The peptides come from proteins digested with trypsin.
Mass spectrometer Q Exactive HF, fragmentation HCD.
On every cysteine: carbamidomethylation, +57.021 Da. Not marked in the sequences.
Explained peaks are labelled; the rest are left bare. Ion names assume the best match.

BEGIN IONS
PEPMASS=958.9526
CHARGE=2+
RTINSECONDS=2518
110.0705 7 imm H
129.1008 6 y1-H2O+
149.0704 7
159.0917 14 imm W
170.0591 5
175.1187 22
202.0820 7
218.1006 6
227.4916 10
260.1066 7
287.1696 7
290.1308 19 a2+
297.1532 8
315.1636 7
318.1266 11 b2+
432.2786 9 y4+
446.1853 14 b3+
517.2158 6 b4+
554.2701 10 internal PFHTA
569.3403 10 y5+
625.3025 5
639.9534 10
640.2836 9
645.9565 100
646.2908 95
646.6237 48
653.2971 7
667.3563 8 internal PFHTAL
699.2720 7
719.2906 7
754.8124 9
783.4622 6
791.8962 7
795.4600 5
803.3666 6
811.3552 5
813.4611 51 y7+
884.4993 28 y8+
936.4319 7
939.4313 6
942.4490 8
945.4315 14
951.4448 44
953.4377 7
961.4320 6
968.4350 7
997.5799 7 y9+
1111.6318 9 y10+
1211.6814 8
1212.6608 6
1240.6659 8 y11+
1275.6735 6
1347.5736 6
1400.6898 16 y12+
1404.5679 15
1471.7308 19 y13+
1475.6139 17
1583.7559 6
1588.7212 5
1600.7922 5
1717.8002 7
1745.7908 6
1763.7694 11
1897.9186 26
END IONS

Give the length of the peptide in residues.
16 amino acid residues.

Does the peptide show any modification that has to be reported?
No reportable modification.

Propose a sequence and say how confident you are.
WMQACENLAPFHTALK [high]

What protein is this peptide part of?
Aminoacyl tRNA synthase complex-interacting multifunctional protein 2 (AIMP2, Q0II26), residues 302 to 317.